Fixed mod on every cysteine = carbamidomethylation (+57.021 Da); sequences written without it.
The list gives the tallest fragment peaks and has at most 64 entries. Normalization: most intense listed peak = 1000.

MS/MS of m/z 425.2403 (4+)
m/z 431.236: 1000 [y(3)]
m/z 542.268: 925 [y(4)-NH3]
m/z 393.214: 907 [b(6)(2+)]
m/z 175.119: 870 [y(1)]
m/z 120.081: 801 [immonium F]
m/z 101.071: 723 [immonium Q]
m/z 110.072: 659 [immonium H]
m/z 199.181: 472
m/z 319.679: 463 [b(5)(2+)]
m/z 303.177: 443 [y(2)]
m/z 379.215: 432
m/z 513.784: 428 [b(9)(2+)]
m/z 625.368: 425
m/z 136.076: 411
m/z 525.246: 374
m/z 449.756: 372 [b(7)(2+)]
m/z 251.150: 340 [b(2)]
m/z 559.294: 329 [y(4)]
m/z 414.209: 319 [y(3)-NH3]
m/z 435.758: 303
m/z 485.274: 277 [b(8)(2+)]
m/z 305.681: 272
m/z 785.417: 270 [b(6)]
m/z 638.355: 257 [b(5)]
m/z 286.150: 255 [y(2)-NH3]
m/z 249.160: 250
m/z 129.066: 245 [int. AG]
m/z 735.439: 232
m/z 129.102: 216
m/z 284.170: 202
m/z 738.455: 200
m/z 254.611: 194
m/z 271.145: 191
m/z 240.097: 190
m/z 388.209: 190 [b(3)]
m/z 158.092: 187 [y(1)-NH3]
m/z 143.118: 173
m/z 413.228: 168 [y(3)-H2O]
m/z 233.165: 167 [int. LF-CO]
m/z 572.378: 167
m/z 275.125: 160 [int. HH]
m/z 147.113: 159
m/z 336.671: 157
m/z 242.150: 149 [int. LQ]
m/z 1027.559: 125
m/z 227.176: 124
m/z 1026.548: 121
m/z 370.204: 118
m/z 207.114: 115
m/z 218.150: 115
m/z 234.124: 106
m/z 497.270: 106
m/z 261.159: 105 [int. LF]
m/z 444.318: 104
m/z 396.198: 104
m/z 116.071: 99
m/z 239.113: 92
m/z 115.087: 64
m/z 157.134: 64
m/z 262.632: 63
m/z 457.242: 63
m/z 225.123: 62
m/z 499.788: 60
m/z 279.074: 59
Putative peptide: LHHHLFLAGLQQQR (99%)
Molecular formula: C77H120N26O18 | Calculated monoisotopic mass: 1696.9274 Da | Backbone bonds with an ion: 11 of 13 | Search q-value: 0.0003 | Protein: Histone deacetylase 7 (HDAC7, Q8WUI4) | Residues whose order the peaks leave open: L1-H2, H4-L5

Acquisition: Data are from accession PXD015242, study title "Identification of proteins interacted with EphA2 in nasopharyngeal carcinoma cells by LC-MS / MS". The origin of the sample is Homo sapiens. Digestion: trypsin. MS instrument: Q Exactive | fragmentation: HCD.